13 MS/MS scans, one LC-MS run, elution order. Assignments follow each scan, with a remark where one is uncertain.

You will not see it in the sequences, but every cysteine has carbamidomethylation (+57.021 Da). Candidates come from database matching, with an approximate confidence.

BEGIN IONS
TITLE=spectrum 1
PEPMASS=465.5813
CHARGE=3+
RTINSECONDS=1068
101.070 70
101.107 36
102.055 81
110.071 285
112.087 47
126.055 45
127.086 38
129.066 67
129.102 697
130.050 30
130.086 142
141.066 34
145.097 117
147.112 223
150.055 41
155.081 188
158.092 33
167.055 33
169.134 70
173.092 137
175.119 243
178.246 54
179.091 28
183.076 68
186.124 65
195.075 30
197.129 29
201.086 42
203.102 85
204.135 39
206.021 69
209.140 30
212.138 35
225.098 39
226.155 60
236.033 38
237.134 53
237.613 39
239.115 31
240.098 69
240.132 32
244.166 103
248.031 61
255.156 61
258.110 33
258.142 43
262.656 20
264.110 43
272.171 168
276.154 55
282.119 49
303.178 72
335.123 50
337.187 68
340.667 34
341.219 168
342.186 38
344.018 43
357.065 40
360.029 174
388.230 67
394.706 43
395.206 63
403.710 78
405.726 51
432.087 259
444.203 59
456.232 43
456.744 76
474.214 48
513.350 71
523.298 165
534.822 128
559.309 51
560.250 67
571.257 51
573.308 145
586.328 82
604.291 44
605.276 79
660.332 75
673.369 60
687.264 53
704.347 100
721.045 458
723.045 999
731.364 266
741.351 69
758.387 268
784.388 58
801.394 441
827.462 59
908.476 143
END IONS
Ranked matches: none found

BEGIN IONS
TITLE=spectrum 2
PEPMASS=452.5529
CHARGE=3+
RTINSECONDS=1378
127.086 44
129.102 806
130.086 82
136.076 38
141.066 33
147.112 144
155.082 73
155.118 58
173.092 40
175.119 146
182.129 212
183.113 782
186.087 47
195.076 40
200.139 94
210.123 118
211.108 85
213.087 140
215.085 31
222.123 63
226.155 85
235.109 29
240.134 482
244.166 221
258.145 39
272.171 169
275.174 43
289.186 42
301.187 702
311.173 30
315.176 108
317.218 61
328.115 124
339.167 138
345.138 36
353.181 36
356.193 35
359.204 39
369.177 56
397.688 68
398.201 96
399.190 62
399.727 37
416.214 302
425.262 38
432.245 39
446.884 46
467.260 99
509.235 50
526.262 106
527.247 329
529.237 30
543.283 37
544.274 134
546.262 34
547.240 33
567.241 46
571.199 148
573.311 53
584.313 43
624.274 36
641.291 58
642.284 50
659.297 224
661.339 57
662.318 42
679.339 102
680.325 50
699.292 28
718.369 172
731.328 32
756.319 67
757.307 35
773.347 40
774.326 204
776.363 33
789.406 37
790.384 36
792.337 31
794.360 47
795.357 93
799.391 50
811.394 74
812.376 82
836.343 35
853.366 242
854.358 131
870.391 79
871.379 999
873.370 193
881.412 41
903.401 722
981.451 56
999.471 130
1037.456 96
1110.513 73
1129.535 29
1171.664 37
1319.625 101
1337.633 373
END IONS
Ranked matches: none found

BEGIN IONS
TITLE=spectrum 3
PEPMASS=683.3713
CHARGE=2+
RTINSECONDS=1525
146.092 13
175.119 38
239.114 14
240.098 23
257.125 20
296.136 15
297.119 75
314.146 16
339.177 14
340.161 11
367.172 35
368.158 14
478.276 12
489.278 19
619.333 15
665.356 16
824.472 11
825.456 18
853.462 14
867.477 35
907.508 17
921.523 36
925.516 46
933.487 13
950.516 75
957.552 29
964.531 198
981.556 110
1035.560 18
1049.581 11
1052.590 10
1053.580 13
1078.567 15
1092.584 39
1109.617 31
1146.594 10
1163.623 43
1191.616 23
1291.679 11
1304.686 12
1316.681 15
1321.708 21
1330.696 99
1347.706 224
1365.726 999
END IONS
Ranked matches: no reliable match

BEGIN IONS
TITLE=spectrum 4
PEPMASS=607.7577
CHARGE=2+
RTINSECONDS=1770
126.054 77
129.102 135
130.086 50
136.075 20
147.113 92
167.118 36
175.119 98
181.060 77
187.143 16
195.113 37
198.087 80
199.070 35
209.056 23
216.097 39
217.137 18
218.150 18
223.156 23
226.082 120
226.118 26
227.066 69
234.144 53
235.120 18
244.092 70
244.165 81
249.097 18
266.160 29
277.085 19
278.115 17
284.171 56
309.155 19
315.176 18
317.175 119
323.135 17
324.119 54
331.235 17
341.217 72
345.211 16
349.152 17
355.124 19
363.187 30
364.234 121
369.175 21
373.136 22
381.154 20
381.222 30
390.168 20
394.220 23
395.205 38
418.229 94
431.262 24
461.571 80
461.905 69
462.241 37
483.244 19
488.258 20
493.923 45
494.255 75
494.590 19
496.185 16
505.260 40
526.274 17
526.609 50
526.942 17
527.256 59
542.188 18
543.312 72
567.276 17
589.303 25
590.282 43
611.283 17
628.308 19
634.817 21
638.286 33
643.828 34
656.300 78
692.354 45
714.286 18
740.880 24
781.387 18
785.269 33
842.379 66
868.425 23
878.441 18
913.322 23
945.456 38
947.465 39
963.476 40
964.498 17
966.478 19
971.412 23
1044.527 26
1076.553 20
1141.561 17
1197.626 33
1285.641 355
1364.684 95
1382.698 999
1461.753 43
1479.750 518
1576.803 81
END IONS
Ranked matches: not identified
Seems to contain ions of: QDPPPPSRPSAGQSPSSK, charge 3, m/z 607.30; its peaks: 147.113 -> y1, 234.144 -> y2, 244.092 -> b2, 418.229 -> y4, 505.260 -> y5, 1382.698 -> y14, 1479.750 -> y15, 1576.803 -> y16

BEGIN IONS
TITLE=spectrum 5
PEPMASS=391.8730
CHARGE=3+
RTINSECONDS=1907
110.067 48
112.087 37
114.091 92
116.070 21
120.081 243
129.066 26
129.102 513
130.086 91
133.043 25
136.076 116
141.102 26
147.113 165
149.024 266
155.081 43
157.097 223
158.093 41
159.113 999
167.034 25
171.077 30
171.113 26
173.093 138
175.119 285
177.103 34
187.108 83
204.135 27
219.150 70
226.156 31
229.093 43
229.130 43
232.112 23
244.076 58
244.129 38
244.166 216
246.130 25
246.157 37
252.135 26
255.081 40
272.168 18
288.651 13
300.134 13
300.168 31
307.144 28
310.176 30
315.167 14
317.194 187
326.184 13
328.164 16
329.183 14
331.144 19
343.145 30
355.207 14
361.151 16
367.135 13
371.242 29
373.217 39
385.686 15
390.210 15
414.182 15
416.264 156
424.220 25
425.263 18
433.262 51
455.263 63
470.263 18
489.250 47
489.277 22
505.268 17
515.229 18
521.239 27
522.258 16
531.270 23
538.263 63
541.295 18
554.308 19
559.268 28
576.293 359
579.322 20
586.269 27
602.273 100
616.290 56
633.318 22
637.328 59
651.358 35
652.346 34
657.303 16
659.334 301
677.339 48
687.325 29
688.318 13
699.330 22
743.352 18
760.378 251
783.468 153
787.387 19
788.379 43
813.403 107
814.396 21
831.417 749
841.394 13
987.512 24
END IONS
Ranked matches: no reliable match

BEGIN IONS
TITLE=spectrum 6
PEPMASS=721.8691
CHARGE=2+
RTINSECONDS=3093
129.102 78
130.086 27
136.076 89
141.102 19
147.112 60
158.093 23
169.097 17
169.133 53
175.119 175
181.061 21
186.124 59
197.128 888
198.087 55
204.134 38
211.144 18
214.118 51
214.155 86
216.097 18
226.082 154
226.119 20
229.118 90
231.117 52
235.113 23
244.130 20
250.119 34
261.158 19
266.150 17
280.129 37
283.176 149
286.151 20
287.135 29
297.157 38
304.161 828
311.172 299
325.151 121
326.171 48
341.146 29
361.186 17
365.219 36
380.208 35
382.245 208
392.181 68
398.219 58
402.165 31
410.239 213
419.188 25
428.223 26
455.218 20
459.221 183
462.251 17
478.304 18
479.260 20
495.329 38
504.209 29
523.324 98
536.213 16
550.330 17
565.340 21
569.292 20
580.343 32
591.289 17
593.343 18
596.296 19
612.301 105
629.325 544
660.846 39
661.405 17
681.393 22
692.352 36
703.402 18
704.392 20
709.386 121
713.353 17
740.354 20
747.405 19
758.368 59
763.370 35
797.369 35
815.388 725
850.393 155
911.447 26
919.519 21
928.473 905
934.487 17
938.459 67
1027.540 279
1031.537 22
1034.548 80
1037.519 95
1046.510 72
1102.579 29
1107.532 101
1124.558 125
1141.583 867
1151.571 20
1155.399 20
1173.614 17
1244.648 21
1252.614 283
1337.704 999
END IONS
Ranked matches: unknown

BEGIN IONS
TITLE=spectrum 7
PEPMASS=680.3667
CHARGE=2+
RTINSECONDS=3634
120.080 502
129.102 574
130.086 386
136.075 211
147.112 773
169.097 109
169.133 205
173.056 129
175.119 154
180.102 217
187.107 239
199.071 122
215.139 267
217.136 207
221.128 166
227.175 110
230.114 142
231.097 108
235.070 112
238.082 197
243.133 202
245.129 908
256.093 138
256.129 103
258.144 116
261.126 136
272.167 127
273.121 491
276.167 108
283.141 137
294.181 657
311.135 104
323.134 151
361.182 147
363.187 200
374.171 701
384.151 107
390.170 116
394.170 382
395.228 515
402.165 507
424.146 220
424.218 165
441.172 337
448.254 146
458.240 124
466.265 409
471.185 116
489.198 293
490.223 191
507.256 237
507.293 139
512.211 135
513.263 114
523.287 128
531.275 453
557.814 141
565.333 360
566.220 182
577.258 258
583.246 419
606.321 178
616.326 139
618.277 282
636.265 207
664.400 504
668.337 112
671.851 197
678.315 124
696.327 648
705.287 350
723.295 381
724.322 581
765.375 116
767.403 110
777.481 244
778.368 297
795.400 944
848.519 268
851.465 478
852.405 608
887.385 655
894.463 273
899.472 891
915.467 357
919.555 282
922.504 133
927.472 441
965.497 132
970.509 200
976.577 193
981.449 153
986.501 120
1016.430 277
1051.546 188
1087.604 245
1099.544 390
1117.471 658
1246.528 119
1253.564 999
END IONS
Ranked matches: no confident match

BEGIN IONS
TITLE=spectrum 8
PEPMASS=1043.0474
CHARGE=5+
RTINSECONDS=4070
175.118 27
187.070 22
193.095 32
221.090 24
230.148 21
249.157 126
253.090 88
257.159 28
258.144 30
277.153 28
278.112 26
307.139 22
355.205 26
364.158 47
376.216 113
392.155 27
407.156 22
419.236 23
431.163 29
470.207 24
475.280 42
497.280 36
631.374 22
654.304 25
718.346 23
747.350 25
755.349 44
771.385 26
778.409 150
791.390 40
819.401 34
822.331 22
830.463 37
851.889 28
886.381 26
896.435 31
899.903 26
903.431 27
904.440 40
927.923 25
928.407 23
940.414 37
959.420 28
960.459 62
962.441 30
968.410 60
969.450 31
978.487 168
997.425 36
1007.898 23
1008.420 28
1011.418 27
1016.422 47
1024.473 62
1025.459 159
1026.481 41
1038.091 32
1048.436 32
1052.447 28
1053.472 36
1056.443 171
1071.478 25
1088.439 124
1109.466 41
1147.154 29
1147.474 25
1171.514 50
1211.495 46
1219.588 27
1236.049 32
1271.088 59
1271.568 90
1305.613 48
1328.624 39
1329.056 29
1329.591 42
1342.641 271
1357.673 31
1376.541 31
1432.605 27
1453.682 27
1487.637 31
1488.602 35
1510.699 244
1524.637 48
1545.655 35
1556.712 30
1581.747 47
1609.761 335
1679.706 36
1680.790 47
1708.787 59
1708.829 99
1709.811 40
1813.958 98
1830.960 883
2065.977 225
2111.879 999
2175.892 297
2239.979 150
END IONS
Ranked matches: no peptide assigned

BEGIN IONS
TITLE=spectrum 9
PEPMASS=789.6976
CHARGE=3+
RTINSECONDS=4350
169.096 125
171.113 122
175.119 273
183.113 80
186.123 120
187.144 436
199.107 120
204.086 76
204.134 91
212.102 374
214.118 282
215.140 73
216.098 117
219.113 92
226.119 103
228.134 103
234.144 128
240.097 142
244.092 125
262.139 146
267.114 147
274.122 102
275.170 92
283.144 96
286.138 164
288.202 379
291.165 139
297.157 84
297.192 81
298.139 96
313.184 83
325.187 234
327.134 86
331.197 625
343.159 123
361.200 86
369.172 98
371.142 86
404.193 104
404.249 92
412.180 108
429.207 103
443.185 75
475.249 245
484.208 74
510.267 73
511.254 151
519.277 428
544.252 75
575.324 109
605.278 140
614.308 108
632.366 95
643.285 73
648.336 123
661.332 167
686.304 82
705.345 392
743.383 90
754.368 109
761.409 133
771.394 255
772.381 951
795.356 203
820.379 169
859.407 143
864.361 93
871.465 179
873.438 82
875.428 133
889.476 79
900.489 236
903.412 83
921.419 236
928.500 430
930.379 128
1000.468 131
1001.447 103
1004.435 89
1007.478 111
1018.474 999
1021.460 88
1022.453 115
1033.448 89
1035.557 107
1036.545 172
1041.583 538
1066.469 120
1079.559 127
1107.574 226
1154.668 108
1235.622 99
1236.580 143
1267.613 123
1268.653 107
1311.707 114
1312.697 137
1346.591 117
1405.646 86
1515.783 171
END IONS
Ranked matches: none found

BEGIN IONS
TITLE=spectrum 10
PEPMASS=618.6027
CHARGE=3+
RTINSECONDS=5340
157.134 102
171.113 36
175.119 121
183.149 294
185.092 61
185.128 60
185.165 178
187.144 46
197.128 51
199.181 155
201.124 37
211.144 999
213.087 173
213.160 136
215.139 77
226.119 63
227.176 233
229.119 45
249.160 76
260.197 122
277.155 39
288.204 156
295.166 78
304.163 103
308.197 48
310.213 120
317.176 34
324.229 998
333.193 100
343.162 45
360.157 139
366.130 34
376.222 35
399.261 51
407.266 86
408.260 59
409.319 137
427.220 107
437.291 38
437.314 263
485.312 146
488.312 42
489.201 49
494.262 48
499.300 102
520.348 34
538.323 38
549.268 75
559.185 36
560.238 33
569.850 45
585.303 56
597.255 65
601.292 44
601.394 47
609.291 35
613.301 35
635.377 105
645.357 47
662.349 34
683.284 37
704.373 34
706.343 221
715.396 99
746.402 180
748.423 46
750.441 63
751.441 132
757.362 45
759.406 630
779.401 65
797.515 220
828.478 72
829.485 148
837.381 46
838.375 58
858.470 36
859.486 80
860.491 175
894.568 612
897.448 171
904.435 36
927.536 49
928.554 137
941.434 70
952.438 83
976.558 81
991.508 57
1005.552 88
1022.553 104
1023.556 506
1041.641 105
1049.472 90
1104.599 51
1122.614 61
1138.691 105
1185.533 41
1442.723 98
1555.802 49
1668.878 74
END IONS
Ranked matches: not identified

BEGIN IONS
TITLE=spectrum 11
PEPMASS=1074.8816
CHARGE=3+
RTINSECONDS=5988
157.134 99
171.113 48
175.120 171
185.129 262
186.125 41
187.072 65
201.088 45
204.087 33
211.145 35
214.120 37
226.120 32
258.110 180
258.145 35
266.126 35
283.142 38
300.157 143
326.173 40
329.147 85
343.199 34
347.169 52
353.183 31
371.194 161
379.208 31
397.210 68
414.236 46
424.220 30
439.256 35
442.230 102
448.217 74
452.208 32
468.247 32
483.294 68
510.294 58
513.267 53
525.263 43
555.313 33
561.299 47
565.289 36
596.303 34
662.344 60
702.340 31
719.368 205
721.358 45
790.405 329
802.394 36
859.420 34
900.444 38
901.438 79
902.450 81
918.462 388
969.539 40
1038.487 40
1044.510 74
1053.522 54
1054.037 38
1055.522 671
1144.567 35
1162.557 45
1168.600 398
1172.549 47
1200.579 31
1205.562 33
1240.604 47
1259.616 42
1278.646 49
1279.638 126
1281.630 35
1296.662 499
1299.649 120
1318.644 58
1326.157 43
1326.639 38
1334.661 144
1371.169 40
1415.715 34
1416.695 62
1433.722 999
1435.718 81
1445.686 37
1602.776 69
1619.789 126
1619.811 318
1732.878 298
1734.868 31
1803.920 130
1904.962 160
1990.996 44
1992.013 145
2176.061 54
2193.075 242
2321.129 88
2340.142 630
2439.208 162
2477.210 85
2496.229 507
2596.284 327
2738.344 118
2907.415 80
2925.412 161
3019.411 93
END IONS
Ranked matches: no peptide assigned

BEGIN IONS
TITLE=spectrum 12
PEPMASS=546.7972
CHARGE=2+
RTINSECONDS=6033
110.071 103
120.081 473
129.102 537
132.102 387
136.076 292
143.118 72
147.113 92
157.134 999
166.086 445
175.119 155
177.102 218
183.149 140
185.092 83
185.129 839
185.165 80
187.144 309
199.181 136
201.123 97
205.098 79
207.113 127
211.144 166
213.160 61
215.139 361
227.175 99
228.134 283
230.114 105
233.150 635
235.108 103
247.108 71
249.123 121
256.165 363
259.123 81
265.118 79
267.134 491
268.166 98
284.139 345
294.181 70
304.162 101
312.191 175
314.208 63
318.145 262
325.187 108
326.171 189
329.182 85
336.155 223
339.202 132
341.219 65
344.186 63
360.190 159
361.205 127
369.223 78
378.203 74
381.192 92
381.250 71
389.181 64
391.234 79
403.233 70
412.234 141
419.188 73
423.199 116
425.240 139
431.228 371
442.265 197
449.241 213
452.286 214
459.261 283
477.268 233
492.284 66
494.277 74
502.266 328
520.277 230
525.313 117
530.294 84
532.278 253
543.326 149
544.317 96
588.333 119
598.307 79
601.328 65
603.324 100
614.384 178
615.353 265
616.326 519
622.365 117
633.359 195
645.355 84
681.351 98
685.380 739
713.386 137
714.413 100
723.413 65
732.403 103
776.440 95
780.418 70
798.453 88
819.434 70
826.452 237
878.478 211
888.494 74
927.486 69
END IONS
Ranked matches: no reliable match

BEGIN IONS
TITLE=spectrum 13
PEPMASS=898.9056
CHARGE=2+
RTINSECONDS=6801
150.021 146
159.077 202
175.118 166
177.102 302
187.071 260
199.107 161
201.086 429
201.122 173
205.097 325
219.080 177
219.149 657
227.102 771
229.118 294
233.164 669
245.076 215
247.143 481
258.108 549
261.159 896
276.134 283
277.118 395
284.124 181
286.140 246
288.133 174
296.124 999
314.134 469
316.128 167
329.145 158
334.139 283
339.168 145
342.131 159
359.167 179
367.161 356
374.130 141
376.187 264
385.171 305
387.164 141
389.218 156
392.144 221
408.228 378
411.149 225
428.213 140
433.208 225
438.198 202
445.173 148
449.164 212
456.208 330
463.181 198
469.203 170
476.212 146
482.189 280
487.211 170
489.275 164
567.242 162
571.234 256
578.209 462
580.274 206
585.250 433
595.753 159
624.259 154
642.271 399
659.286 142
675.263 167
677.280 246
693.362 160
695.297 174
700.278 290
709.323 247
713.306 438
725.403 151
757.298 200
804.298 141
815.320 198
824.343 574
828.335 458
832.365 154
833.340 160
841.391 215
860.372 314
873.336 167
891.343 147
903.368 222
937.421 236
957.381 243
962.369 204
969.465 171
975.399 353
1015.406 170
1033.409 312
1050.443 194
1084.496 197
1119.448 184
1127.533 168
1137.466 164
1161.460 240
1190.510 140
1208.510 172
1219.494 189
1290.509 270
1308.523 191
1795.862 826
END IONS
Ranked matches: none found

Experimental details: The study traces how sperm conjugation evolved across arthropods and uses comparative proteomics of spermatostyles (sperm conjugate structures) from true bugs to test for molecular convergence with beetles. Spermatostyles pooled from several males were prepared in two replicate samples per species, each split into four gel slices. Conditions of this sample: organism: Cuerna striata; material: spermatostyles (pooled from several males); extract: SDS-PAGE gel slice, in-gel tryptic digest; fraction: gel slice 3. The protease here was trypsin. MS/MS acquired on Orbitrap Fusion Lumos.